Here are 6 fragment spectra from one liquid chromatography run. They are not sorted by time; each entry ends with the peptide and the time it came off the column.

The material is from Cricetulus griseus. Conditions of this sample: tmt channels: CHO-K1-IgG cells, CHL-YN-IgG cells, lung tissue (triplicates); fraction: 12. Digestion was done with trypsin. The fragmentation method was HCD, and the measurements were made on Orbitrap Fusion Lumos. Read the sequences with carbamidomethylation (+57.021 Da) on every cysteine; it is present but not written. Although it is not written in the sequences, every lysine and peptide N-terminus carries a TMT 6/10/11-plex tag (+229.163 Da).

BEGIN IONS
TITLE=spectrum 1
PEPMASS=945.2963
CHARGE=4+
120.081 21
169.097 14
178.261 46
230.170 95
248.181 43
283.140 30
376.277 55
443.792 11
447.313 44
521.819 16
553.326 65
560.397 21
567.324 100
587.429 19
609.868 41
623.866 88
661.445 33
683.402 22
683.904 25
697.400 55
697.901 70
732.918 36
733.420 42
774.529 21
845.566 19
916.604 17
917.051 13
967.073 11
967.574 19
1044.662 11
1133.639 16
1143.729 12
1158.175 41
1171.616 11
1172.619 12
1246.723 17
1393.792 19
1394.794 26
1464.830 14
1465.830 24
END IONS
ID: KLGESCLFAPANVTSEKDVQAALTLAK, 0.99
Matched peaks: 567.32 b6++; 230.17 whole tag; 623.87 b7++; 697.90 b8++ isotope; 376.28 y1+; 697.40 b8++; 447.31 y2+; 733.42 b9++ isotope; 732.92 b9++; 661.45 y4+; 283.14 internal-PAN; 1394.79 b8+ isotope; 1465.83 b9+ isotope; 120.08 imm. F; 560.40 y3+; 774.53 y5+; 967.57 y14++ isotope; 1393.79 b8+; 587.43 b1+; 845.57 y6+; 1246.72 b7+; 916.60 y7+; 1133.64 b6+; 1464.83 b9+; 169.10 internal-AP; 1143.73 y9+; 1044.66 y8+; 443.79 b4++; 967.07 y14++
Elution time: 68.1 minutes

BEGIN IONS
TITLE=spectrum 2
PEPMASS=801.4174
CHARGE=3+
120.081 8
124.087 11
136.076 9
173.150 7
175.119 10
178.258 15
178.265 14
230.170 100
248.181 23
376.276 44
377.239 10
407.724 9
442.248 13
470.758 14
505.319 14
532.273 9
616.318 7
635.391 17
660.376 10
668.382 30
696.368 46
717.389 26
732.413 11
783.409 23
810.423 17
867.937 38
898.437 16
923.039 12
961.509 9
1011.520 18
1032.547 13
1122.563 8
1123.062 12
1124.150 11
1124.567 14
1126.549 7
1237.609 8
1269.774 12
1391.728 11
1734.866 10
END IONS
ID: FSNRPFALNDLDDYEK, 0.99
Matched peaks: 230.17 whole tag; 696.37 b10++; 376.28 y1+; 867.94 b13++; 668.38 y3+; 717.39 b4-NH3+; 783.41 y4+; 1011.52 y6+; 810.42 b12++; 898.44 y5+; 505.32 y2+; 1032.55 b7-NH3+; 1391.73 b10+; 377.24 b1+; 1734.87 b13+; 407.72 b5-NH3++; 136.08 imm. Y; 961.51 b6-NH3+; 120.08 imm. F; 1126.55 y7+
Elution time: 63.4 minutes

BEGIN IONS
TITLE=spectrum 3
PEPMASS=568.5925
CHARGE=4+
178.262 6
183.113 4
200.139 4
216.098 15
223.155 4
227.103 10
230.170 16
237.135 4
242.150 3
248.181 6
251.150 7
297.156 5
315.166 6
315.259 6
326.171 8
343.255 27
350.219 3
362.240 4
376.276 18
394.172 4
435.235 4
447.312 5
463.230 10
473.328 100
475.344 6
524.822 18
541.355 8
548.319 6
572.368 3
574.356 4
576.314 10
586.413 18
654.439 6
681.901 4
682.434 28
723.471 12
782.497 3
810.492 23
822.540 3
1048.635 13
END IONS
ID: LPEIQVSQVPEVHLPK, 0.99
Matched peaks: 473.33 y2+; 682.43 b4+; 343.26 b1+; 810.49 b5+; 376.28 y1+; 524.82 y7++; 586.41 y3+; 230.17 whole tag; 216.10 internal-SQ; 1048.64 y7+; 723.47 y4+; 227.10 internal-PE; 463.23 internal-PEVH; 576.31 internal-PEVHL; 541.36 a3+; 326.17 internal-VPE; 251.15 internal-HL; 315.26 a1+; 654.44 a4+; 315.17 internal-QVS; 297.16 internal-QVS-H2O; 681.90 y10++; 237.14 internal-VH; 362.24 y4++; 574.36 y8++; 223.16 internal-HL-CO; 782.50 a5+; 822.54 y5+; 242.15 internal-IQ; 350.22 y7+++
Elution time: 64.3 minutes

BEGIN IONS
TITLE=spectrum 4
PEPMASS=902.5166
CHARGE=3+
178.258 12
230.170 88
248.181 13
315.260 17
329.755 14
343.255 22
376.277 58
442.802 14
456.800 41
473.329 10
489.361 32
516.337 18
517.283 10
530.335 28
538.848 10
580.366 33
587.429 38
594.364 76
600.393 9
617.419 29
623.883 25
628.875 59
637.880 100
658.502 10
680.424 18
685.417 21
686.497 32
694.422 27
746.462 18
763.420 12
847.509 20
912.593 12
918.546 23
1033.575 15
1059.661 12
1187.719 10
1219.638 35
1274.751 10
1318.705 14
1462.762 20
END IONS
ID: KVPEFQSLVGEDATEQLK, 0.99
Matched peaks: 637.88 b7++; 230.17 whole tag; 594.36 b6++; 628.88 b7-H2O++; 376.28 y1+; 456.80 b4++; 587.43 b1+; 1219.64 y9+; 489.36 y2+; 686.50 b2+; 617.42 y3+; 530.34 b5++; 694.42 b8++; 918.55 y6+; 685.42 b8-H2O++; 847.51 y5+; 746.46 y4+; 1033.58 y7+; 1318.71 y10+; 912.59 b4+; 1059.66 b5+; 1187.72 b6+; 1274.75 b7+; 658.50 a2+; 600.39 y3-NH3+
Elution time: 62.2 minutes

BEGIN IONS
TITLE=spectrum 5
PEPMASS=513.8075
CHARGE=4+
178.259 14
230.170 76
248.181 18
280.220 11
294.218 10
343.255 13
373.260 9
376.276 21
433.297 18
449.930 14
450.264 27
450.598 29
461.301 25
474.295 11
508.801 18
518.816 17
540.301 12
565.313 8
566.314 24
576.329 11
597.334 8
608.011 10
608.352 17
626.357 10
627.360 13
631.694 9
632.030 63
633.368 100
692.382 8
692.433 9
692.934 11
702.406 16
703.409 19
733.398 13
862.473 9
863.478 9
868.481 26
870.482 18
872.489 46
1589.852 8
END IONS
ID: KWQDDMGKK, 0.98
Matched peaks: 230.17 whole tag; 461.30 y4++; 566.31 b5++; 376.28 y1+; 508.80 b4++; 518.82 y5++; 733.40 y8++; 576.33 y6++; 294.22 b1++
Elution time: 43.6 minutes

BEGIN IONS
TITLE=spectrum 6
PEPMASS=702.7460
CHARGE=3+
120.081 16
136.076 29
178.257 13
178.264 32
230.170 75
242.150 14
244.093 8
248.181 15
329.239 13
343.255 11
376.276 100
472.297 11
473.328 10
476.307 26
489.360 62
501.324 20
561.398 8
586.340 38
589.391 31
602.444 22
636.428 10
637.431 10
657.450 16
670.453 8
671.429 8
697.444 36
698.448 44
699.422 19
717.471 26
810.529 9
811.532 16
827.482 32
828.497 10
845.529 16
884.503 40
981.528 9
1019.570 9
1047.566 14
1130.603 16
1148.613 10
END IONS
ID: LENLQGYTLQDLLK, 0.99
Matched peaks: 376.28 y1+; 230.17 whole tag; 489.36 y2+; 884.50 b6+; 586.34 b3+; 827.48 b5+; 136.08 imm. Y; 717.47 y4+; 602.44 y3+; 699.42 b4+; 1130.60 b8-H2O+; 845.53 y5+; 1047.57 b7+; 242.15 internal-LQ; 343.26 b1+; 472.30 b2+; 828.50 y5-NH3+; 1148.61 b8+; 1019.57 a7+; 244.09 internal-EN; 671.43 a4+
Apparently also in the isolation window: LGTPVLQALGDGDFIK [z=3] - 501.32 b3+; 636.43 y3+; 697.44 b5+; 810.53 b6+
Elution time: 75.4 minutes